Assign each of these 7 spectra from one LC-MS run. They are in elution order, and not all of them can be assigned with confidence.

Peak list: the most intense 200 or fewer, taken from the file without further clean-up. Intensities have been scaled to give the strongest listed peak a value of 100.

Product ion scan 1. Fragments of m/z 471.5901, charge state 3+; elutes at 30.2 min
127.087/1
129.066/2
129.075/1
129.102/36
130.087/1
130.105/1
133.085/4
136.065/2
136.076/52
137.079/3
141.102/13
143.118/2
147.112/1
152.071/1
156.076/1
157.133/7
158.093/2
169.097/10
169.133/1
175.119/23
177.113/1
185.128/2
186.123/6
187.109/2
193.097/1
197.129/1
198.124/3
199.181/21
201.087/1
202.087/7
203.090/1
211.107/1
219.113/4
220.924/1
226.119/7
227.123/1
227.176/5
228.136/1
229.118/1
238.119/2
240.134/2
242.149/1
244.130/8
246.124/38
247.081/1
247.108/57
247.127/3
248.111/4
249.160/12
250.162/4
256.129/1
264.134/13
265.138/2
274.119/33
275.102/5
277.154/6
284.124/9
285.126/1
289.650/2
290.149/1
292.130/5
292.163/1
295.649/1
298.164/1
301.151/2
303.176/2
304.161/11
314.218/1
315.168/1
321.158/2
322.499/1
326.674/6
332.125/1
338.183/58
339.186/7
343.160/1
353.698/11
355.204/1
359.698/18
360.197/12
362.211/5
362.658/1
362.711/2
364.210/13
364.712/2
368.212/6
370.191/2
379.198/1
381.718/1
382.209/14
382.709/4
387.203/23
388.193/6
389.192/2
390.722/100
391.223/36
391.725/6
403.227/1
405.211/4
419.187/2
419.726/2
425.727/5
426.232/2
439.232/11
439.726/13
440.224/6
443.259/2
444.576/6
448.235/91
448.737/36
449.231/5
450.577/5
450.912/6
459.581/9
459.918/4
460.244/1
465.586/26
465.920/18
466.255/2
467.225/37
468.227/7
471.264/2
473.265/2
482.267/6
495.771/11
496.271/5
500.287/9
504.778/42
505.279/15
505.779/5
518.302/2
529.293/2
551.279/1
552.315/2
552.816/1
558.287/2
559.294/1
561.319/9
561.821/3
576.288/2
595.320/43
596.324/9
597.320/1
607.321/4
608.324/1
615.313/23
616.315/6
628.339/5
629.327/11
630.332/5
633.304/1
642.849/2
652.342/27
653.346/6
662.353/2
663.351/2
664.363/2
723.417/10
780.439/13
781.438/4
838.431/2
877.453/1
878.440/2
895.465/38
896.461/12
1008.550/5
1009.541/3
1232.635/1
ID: QYLLDK(+57.02)KEYR (low); QYLLDKK(+57.02)EYR (very low)
Assignments, assuming the first: imm. Y = 136.076; imm. Y M+1 = 137.079; y1-NH3 = 158.093; y1 = 175.119; internal LL-CO = 199.181; internal LL = 227.176; internal LD = 229.118; internal YL-CO = 249.160; internal YL-CO M+1 = 250.162; a2 = 264.134; a2 M+1 = 265.138; b2-H2O = 274.119; b2-NH3 = 275.102; internal YL = 277.154; y4-NH3++ = 289.650; y4-NH3++ M+1 = 290.149; b2 = 292.130; y4++ = 298.164; internal DK(+57.02) = 301.151; internal K(+57.02)K = 314.218; y2-NH3 = 321.158; y2 = 338.183; y2 M+1 = 339.186; y5-H2O++ = 381.718; y5-NH3++ = 382.209; y5-NH3++ M+1 = 382.709; b3-H2O = 387.203; y5++ = 390.722; y5++ M+1 = 391.223; y5++ M+2 = 391.725; b3 = 405.211; y6-H2O++ = 439.232; y6-NH3++ = 439.726; y6-NH3++ M+1 = 440.224; internal K(+57.02)KE = 443.259; y6++ = 448.235; y6++ M+1 = 448.737; prec-H2O+++ = 465.586; prec-H2O+++ M+1 = 465.920; prec-H2O+++ M+2 = 466.255; y3 = 467.225; y3 M+1 = 468.227; y7-H2O++ = 495.771; y7-H2O++ M+1 = 496.271; b4-H2O = 500.287; y7++ = 504.778; y7++ M+1 = 505.279; y7++ M+2 = 505.779; b4 = 518.302; b8-H2O++ = 529.293; y8-H2O++ = 552.315; y8-H2O++ M+1 = 552.816; internal DK(+57.02)KE = 558.287; internal DK(+57.02)KE M+1 = 559.294; y8++ = 561.319; y8++ M+1 = 561.821; y4 = 595.320; y4 M+1 = 596.324; b5-H2O = 615.313; b5-H2O M+1 = 616.315; y9++ = 642.849; y5 = 780.439; y5 M+1 = 781.438; y6-H2O = 877.453; y6-NH3 = 878.440; y6 = 895.465; y6 M+1 = 896.461; y7 = 1008.550

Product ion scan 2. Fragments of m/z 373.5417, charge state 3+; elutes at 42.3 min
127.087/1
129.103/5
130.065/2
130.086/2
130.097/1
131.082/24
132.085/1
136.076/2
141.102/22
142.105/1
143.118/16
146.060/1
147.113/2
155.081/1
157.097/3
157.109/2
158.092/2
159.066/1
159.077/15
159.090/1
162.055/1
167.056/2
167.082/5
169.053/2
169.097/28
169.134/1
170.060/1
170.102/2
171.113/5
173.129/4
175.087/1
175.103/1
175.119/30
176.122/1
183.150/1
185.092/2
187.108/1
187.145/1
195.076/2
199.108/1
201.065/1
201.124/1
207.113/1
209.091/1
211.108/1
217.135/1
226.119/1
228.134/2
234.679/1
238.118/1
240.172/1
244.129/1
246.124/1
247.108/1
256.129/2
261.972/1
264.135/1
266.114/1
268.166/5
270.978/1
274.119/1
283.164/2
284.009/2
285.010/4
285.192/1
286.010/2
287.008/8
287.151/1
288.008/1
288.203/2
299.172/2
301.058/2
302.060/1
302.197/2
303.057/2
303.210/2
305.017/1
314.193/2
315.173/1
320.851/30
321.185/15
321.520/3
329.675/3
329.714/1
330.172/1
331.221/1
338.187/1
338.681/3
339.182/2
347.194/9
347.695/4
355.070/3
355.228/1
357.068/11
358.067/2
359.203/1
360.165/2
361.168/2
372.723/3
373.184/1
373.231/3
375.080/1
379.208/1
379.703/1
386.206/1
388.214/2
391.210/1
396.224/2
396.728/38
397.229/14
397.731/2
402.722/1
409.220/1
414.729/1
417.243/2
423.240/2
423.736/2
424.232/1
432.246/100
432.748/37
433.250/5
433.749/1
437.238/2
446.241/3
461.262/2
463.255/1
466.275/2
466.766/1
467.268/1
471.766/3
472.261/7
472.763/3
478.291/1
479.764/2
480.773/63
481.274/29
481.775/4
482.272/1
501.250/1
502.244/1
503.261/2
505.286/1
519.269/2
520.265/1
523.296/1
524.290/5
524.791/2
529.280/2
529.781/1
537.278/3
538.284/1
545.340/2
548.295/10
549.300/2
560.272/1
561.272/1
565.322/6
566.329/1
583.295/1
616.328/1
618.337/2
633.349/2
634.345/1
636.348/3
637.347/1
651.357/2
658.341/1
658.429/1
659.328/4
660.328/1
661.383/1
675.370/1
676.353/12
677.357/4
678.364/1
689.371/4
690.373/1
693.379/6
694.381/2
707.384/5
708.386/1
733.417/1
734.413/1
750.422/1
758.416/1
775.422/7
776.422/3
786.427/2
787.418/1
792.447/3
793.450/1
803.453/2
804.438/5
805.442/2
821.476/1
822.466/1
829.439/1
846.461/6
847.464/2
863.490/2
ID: ASPAVQSFRR (very high)
PTMs: none
Assignments: a2 = 131.082; a2 M+1 = 132.085; internal PA-CO = 141.102; internal PA-CO M+1 = 142.105; internal AV-CO = 143.118; internal SP-CO = 157.097; y1-H2O = 157.109; y1-NH3 = 158.092; b2 = 159.077; internal SP-H2O = 167.082; internal PA = 169.097; internal PA M+1 = 170.102; internal AV = 171.113; y1 = 175.119; y1 M+1 = 176.122; internal SP = 185.092; a3 = 228.134; b3-H2O = 238.118; b3 = 256.129; internal PAV = 268.166; y4++ = 283.164; internal AVQ = 299.172; y2-NH3 = 314.193; y8+++ = 320.851; y8+++ M+1 = 321.185; y8+++ M+2 = 321.520; y2 = 331.221; y5-H2O++ = 338.187; y5-NH3++ = 338.681; y5-NH3++ M+1 = 339.182; y5++ = 347.194; y5++ M+1 = 347.695; internal AVQS = 386.206; y6-NH3++ = 388.214; internal SFR = 391.210; internal PAVQ = 396.224; y6++ = 396.728; y6++ M+1 = 397.229; y6++ M+2 = 397.731; y7-H2O++ = 423.240; y7-NH3++ = 423.736; y7++ = 432.246; y7++ M+1 = 432.748; y7++ M+2 = 433.250; y7++ M+3 = 433.749; y3-NH3 = 461.262; y8-H2O++ = 471.766; y8-NH3++ = 472.261; y8-NH3++ M+1 = 472.763; y3 = 478.291; y8++ = 480.773; y8++ M+1 = 481.274; y8++ M+2 = 481.775; y8++ M+3 = 482.272; internal QSFR = 519.269; y9++ = 524.290; y9++ M+1 = 524.791; y4-NH3 = 548.295; y4-NH3 M+1 = 549.300; y4 = 565.322; y4 M+1 = 566.329; y5-H2O = 675.370; y5-NH3 = 676.353; y5-NH3 M+1 = 677.357; y5-NH3 M+2 = 678.364; y5 = 693.379; y5 M+1 = 694.381; y6-NH3 = 775.422; y6-NH3 M+1 = 776.422; y6 = 792.447; y6 M+1 = 793.450; y7-NH3 = 846.461; y7-NH3 M+1 = 847.464; y7 = 863.490

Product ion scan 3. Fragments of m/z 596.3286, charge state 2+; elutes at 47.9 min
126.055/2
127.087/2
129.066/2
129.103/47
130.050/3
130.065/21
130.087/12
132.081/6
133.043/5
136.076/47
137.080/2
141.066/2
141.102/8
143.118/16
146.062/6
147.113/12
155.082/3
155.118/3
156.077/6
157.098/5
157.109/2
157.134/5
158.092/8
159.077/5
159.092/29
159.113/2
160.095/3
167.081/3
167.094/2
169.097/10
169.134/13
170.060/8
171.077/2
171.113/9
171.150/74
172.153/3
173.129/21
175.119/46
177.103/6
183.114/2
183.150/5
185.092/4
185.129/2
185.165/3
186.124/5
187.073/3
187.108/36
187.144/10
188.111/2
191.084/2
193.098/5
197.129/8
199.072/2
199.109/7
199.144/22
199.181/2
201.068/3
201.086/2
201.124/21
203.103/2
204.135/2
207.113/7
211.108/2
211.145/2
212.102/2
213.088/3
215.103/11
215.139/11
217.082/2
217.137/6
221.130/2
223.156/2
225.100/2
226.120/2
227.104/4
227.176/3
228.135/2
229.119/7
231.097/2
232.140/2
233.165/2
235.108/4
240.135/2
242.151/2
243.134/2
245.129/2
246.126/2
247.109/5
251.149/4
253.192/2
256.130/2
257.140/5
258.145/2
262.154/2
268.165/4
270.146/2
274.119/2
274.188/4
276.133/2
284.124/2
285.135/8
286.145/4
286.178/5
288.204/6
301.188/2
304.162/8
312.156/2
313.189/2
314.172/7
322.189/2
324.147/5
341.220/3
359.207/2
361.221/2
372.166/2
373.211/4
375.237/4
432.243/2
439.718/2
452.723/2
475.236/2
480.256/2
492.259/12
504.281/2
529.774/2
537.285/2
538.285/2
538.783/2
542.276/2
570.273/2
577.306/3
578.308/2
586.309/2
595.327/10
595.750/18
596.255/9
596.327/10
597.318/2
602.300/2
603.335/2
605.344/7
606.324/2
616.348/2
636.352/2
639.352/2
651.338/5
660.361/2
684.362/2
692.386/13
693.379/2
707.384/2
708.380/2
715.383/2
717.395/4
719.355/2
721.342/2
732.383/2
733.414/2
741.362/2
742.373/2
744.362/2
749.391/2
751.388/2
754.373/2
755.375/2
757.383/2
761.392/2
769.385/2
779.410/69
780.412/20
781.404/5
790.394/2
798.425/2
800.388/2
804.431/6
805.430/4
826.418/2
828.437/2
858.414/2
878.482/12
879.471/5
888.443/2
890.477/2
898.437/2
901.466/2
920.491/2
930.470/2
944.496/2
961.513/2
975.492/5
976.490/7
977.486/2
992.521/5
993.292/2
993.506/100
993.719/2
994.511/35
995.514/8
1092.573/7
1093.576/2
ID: no peptide assigned

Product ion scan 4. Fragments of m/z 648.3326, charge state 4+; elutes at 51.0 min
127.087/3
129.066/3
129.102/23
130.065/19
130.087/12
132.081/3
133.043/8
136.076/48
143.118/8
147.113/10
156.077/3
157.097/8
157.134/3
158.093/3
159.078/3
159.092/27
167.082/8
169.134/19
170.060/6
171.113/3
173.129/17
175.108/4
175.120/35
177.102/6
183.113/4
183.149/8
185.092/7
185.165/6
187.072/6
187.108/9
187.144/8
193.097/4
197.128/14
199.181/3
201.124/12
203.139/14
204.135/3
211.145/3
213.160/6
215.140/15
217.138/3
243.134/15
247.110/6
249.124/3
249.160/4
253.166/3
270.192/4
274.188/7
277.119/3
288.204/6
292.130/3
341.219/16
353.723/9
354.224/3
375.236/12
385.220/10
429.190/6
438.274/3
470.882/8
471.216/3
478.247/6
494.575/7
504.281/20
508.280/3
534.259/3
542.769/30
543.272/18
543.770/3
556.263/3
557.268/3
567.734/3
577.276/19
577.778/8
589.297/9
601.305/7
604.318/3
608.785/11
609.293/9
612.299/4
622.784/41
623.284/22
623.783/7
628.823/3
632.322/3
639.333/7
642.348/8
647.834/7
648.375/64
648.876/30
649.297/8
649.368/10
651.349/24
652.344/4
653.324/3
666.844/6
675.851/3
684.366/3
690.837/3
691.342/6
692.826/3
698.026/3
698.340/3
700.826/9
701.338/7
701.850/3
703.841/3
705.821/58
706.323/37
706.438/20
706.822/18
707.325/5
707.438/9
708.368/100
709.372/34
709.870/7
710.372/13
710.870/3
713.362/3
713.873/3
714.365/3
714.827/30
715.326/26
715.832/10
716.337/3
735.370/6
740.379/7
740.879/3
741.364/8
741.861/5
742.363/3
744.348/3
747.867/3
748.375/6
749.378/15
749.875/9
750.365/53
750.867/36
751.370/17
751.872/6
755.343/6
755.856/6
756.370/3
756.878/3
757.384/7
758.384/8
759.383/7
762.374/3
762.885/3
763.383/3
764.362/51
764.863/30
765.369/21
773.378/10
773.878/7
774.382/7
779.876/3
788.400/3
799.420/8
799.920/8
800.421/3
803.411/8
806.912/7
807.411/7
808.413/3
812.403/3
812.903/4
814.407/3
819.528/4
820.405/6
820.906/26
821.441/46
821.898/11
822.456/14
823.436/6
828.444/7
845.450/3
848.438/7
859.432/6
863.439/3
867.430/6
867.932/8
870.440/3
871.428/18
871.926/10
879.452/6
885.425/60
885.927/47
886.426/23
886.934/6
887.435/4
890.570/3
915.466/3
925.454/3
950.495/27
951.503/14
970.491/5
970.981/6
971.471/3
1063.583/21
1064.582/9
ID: RSPEARAQ(+0.98)EALN(+0.98)AMIEAVESFLR (low)
Assignments: y1-NH3 = 158.093; y1 = 175.120; y2-H2O = 270.192; y2 = 288.204; y10-NH3++ = 589.297; y5 = 651.349; y12++ = 690.837; b14-NH3++ = 755.856; b14++ = 764.362; b14++ M+1 = 764.863; b14++ M+2 = 765.369; b15-NH3++ = 812.403; b15-NH3++ M+1 = 812.903; b15++ = 820.906; y7 = 821.441; b8-H2O = 879.452; b16++ = 885.425; b16++ M+1 = 885.927; b16++ M+2 = 886.426; b16++ M+3 = 886.934; y8 = 950.495; y8 M+1 = 951.503; b18++ = 970.491; y9 = 1063.583; y9 M+1 = 1064.582

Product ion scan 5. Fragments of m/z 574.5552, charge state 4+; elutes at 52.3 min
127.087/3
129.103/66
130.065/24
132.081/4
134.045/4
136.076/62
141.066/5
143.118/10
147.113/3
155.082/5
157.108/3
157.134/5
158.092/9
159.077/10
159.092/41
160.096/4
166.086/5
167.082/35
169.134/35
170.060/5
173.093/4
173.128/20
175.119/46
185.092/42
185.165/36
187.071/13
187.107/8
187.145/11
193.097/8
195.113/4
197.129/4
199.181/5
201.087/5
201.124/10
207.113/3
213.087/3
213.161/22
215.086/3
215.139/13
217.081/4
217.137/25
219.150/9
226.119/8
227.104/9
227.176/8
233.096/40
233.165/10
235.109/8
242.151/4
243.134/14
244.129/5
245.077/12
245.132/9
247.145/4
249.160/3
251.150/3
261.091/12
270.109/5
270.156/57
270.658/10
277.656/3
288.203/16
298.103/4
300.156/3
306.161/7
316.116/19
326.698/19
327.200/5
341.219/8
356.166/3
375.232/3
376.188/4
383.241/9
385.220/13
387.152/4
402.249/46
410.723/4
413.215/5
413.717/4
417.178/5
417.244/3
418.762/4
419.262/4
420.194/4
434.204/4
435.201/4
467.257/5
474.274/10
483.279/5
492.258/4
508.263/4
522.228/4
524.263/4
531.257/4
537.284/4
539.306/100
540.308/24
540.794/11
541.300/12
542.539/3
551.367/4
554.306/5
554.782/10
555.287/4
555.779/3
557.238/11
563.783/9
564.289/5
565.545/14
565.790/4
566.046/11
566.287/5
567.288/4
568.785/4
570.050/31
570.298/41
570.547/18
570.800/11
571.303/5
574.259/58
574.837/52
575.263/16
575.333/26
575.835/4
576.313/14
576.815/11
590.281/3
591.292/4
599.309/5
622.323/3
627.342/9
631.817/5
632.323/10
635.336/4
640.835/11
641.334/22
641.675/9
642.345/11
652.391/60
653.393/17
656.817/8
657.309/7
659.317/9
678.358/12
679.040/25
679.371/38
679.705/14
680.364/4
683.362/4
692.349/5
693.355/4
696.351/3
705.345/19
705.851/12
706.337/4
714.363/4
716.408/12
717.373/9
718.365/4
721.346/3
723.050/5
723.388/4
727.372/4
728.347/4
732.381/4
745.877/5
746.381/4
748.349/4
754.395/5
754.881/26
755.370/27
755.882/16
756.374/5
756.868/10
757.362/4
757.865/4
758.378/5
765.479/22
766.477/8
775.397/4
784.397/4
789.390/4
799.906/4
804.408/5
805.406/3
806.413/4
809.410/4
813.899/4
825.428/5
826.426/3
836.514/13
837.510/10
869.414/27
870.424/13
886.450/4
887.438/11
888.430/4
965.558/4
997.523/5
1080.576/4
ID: EMLERLN(+0.98)KEADEALLHNLR (low); EMLERLNKEADEALLHNLR selected as M+1 (very low)
Assignments, assuming the first: y1-H2O = 157.108; y1-NH3 = 158.092; internal AD-CO = 159.077; internal EA-CO = 173.093; y1 = 175.119; internal AD = 187.071; internal LL-CO = 199.181; internal EA = 201.087; internal LE-CO = 215.139; internal DE-CO = 217.081; internal ML-CO = 217.137; internal LL = 227.176; a2 = 233.096; internal LE = 243.134; internal N(+0.98)K = 244.129; internal DE = 245.077; internal ML = 245.132; internal LH = 251.150; b2 = 261.091; y4++ = 270.156; y4++ M+1 = 270.658; y2 = 288.203; internal EAD-H2O = 298.103; internal EAD = 316.116; y5++ = 326.698; y5++ M+1 = 327.200; b3-H2O = 356.166; y6++ = 383.241; y3-NH3 = 385.220; internal ADEA = 387.152; y3 = 402.249; y7++ = 418.762; y7++ M+1 = 419.262; y8-H2O++ = 474.274; y8++ = 483.279; b8++ = 508.263; y4 = 539.306; y4 M+1 = 540.308; y9++ = 540.794; y9++ M+1 = 541.300; b9-H2O++ = 563.783; b9-H2O++ M+1 = 564.289; prec-H2O++++ = 570.050; prec-NH3++++ = 570.298; prec-NH3++++ M+1 = 570.547; prec-NH3++++ M+2 = 570.800; y10++ = 576.313; y10++ M+1 = 576.815; b10-H2O++ = 599.309; y11-NH3++ = 632.323; y11++ = 640.835; y16+++ = 641.334; y16+++ M+1 = 641.675; y5 = 652.391; y5 M+1 = 653.393; b11-H2O++ = 656.817; b11-NH3++ = 657.309; b5 = 659.317; y17+++ = 679.040; y17+++ M+1 = 679.371; y17+++ M+2 = 679.705; b12-H2O++ = 721.346; b6-H2O = 754.395; b6-NH3 = 755.370; b6-NH3 M+1 = 756.374; y6 = 765.479; y6 M+1 = 766.477; b14-NH3++ = 813.899; y7 = 836.514; y7 M+1 = 837.510; b7-H2O = 869.414; b7-H2O M+1 = 870.424; b7 = 887.438; y8 = 965.558; b8-H2O = 997.523; y9 = 1080.576

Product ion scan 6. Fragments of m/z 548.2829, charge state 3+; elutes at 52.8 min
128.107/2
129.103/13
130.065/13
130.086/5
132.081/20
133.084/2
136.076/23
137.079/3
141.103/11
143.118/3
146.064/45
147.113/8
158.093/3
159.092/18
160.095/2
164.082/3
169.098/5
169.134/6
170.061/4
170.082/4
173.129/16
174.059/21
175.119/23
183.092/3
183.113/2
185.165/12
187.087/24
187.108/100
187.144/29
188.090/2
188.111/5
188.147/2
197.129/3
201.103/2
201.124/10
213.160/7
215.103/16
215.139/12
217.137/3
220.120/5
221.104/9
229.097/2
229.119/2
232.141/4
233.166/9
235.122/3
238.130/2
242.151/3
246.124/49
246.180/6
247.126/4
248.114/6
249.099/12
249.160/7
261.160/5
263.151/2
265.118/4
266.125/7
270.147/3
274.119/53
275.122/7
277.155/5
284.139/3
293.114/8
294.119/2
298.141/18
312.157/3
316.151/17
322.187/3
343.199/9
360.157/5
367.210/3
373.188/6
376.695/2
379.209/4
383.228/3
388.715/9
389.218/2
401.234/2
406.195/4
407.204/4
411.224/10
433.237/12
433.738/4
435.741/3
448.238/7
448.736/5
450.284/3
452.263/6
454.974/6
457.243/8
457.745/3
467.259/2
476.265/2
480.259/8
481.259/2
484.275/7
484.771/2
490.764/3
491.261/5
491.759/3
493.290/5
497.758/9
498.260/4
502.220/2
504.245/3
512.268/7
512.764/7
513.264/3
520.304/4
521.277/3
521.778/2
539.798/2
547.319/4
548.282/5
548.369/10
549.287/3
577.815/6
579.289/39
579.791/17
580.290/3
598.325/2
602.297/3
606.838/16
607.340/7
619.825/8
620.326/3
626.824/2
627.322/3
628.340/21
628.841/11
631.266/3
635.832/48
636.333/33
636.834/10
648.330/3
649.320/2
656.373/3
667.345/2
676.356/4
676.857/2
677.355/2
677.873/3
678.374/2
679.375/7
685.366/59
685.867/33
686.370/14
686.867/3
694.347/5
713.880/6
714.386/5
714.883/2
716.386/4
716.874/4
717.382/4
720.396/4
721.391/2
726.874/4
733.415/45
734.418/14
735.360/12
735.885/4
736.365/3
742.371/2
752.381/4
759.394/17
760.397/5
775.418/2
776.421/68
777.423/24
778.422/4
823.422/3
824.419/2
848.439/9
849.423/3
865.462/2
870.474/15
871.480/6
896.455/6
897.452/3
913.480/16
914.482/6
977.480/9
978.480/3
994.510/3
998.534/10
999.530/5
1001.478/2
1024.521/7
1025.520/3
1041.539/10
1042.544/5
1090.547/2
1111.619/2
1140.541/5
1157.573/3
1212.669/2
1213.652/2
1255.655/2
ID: SWVLYELSNYRGR (very high)
PTMs: none
Assignments: imm. Y = 136.076; imm. Y M+1 = 137.079; y1-NH3 = 158.093; imm. W = 159.092; imm. W M+1 = 160.095; y1 = 175.119; y2 = 232.141; a2 = 246.124; a2 M+1 = 247.126; b2 = 274.119; b2 M+1 = 275.122; b3 = 373.188; y6++ = 376.695; internal LYE = 406.195; y7++ = 433.237; y7++ M+1 = 433.738; y11+++ = 457.243; y8++ = 497.758; y8++ M+1 = 498.260; prec+++ = 548.282; y9++ = 579.289; y9++ M+1 = 579.791; y9++ M+2 = 580.290; y10-H2O++ = 626.824; y10-NH3++ = 627.322; y10++ = 635.832; y10++ M+1 = 636.333; y10++ M+2 = 636.834; y11-H2O++ = 676.356; y11-H2O++ M+1 = 676.857; y11-H2O++ M+2 = 677.355; y11++ = 685.366; y11++ M+1 = 685.867; y11++ M+2 = 686.370; y11++ M+3 = 686.867; y6-NH3 = 735.360; y6-NH3 M+1 = 736.365; y6 = 752.381; y7-NH3 = 848.439; y7 = 865.462; y8-NH3 = 977.480; y8-NH3 M+1 = 978.480; y8 = 994.510; y9-NH3 = 1140.541; y9 = 1157.573

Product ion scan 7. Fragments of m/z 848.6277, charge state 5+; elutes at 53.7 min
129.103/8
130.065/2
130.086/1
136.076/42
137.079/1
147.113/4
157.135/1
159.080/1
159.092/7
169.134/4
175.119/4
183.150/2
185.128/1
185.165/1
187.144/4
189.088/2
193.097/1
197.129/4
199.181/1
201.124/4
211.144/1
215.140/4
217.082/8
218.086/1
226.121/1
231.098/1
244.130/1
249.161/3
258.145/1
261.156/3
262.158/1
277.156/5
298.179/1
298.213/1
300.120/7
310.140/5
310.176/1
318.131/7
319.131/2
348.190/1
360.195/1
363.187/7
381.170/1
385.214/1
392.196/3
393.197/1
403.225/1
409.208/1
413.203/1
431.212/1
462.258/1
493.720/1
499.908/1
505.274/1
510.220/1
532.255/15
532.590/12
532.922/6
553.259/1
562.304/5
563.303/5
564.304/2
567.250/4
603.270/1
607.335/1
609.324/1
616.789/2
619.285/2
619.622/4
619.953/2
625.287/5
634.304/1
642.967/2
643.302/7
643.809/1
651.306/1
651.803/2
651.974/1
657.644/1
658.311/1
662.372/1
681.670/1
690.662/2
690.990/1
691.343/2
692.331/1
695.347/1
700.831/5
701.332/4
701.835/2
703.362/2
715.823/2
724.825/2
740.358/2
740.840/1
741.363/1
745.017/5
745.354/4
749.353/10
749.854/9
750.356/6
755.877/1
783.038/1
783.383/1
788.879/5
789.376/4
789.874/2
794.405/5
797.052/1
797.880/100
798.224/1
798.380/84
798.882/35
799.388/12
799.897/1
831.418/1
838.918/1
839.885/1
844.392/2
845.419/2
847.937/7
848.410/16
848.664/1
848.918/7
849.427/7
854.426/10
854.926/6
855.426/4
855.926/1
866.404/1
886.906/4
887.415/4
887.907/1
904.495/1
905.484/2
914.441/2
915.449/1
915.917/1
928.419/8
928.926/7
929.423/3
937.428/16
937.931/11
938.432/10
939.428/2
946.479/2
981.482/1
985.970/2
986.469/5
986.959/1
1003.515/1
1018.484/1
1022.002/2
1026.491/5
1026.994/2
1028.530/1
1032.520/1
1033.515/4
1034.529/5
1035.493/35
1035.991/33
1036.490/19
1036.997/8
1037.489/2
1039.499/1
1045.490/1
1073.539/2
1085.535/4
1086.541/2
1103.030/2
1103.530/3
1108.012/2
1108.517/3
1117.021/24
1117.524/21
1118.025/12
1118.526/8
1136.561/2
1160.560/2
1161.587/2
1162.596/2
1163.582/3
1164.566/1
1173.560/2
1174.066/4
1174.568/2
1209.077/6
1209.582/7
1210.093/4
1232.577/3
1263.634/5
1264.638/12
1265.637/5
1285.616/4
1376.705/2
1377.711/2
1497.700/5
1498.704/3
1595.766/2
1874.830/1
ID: TDM(+15.99)AGPK(+58.01)ATKSPEEGAETPVYLALLPPDAEGPHGQFVSEK (very low); TDM(+15.99)AGPKATK(+58.01)SPEEGAETPVYLALLPPDAEGPHGQFVSEK (very low)
Assignments, assuming the first: y1-H2O = 129.103; y1-NH3 = 130.086; imm. Y = 136.076; imm. Y M+1 = 137.079; y1 = 147.113; internal LA-CO = 157.135; internal PV-CO = 169.134; internal LP-CO = 183.150; internal LA = 185.128; a2 = 189.088; internal PV = 197.129; internal LP = 211.144; b2 = 217.082; b2 M+1 = 218.086; internal ET = 231.098; internal YL-CO = 249.161; y2-H2O = 258.145; internal YL = 277.156; internal LAL = 298.213; b3-CH4SO = 300.120; internal PPD = 310.140; internal YLA = 348.190; y6-H2O++ = 360.195; y3 = 363.187; y4 = 462.258; y14+++ = 499.908; internal PPDAE = 510.220; y15+++ = 532.255; y15+++ M+1 = 532.590; y15+++ M+2 = 532.922; y5 = 609.324; y12-H2O++ = 634.304; y13++ = 700.831; y13++ M+1 = 701.332; y13++ M+2 = 701.835; y14-NH3++ = 740.840; y14++ = 749.353; y14++ M+1 = 749.854; y14++ M+2 = 750.356; y15-H2O++ = 788.879; y15-H2O++ M+1 = 789.376; y15-H2O++ M+2 = 789.874; y7 = 794.405; y15++ = 797.880; y15++ M+1 = 798.380; y15++ M+2 = 798.882; y15++ M+3 = 799.388; y16-H2O++ = 845.419; y16++ = 854.426; y16++ M+1 = 854.926; y16++ M+2 = 855.426; y16++ M+3 = 855.926; y8-NH3 = 914.441; y8-NH3 M+1 = 915.449; y18++ = 946.479; y10 = 1085.535; y10 M+1 = 1086.541; b32+++ = 1103.530; y12 = 1285.616; y14 = 1497.700; y14 M+1 = 1498.704

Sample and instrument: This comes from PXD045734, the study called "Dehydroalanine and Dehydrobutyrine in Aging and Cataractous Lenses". The analysed material came from Homo sapiens. Recorded for this sample: material: lens fiber cells; extract: urea-insoluble fraction; lens region: cortex. The peptides result from digestion with trypsin. Acquired on Q Exactive with HCD.